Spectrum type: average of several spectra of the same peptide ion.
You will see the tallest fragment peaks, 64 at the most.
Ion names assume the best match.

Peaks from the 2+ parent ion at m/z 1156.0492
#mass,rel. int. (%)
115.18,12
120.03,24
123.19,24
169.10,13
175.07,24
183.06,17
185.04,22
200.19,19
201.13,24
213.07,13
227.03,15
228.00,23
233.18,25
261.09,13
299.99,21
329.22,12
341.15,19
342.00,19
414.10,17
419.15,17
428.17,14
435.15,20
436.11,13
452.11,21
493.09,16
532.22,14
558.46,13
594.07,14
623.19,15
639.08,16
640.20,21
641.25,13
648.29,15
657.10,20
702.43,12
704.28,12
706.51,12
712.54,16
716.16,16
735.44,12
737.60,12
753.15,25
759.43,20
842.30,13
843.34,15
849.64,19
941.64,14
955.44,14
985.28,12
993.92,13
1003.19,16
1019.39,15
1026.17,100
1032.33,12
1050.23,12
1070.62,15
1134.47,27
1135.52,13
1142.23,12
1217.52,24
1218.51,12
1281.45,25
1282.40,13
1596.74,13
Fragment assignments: {"175.07": "y(1) +R", "419.15": "y(3) +ED", "532.22": "y(4) +L", "759.43": "y(6) +NL", "1019.39": "y(8) +IM[Oxidation]", "1134.47": "y(9) +D", "1281.45": "y(10) +F", "1026.17": "y(17)²⁺", "261.09": "b(2) +FL", "233.18": "a(2)", "1135.52": "y(9) M+1", "1282.40": "y(10) M+1"}
Best candidate: FLPSDNNEIFDIM[Oxidation]NLLEDR (very likely, 90%)
Modified residues: oxidation on M13
Chemical formula: C101H155N25O35S
Monoisotopic mass: 2310.0838 Da
Bonds covered: 8 of 18
Order not shown by the fragments: F1-L2, P3-I9, I12-M13, N14-L15, E17-D18

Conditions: Sample: Zea mays. MS2 fragmentation method: HCD. Fragment masses are of low resolution, good to about 0.5 m/z.